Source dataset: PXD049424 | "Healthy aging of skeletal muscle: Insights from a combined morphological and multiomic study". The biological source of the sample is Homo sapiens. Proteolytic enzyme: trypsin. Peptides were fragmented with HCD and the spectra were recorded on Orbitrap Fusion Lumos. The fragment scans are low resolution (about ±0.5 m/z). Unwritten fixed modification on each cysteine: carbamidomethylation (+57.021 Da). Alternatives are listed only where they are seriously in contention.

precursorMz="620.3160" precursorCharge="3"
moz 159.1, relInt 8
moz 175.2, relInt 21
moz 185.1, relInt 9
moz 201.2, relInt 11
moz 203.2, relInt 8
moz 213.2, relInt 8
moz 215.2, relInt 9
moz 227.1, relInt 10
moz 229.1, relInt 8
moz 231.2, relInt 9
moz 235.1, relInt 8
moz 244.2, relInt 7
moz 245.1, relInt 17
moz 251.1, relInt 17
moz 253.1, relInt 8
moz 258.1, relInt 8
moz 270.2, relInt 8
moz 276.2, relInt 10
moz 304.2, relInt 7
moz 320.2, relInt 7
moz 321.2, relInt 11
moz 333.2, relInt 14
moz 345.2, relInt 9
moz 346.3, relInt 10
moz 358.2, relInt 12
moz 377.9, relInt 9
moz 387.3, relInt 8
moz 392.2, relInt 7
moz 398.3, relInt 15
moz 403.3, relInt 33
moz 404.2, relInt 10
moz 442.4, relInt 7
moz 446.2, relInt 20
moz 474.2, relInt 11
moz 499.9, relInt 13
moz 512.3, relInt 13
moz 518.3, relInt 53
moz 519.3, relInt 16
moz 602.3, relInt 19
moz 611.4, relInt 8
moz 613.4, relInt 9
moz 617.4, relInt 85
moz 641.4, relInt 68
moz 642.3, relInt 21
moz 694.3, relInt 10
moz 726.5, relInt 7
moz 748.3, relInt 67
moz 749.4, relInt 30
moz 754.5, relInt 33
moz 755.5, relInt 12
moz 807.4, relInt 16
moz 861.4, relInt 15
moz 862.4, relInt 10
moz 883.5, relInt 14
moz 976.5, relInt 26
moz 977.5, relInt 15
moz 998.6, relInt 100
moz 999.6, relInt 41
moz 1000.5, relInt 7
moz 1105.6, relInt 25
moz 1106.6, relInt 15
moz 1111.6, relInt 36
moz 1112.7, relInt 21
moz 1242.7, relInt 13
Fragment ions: y1 = 175.2 | b2-17 = 253.1 | b2 = 270.2 | y2 = 304.2 | b5^2+ = 321.2 | b6^2+ = 377.9 | b3 = 398.3 | y3 = 403.3 | y3 isotope = 404.2 | b7^2+ = 442.4 | b8^2+ = 499.9 | b4 = 512.3 | y4 = 518.3 | y4 isotope = 519.3 | y5 = 617.4 | b5 = 641.4 | b5 isotope = 642.3 | a6 = 726.5 | y6 = 748.3 | y6 isotope = 749.4 | b6 = 754.5 | b6 isotope = 755.5 | y7 = 861.4 | y7 isotope = 862.4 | b7 = 883.5 | y8 = 976.5 | y8 isotope = 977.5 | b8 = 998.6 | b8 isotope = 999.6 | y9 = 1105.6 | y9 isotope = 1106.6 | b9 = 1111.6 | b9 isotope = 1112.7 | b10 = 1242.7
Candidates, best first:
1) RLQNEIEDLMVDVER 99%
Formula: C77H131N23O28S
Calculated mass: 1857.9255 Da
Intensity explained: 74%
Bond coverage: 13 of 14
Precursor neutral mass: 1857.926 Da
Residues the ladder does not order: R1-L2